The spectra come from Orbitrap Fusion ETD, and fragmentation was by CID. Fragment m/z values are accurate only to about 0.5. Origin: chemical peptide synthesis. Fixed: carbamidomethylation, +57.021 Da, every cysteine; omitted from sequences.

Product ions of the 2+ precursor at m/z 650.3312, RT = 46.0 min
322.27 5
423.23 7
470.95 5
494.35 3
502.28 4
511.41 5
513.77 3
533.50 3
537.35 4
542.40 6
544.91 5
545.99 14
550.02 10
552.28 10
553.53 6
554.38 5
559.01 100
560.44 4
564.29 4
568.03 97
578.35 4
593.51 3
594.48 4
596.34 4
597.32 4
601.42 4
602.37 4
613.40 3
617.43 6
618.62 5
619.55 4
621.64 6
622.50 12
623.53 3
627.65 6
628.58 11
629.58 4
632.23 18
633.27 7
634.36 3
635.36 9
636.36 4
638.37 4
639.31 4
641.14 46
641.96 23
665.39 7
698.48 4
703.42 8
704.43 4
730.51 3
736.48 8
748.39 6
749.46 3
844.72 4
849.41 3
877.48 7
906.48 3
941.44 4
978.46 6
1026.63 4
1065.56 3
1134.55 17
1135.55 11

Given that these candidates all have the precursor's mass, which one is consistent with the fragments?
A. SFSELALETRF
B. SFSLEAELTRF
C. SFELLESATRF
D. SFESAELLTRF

Best fit: A
Looking at matched b and y ions, we get 15 for A, 12 for B, 9 for C and 9 for D.

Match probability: 0.99
Peak assignments: 552.28 -> y4; 559.01 -> b10-H2O^2+; 564.29 -> b5; 568.03 -> b10^2+; 635.36 -> b6; 636.36 -> b6 isotope; 641.14 -> p-H2O^2+; 665.39 -> y5; 736.48 -> y6; 748.39 -> b7; 749.46 -> b7 isotope; 877.48 -> b8; 1065.56 -> y9; 1134.55 -> b10; 1135.55 -> b10 isotope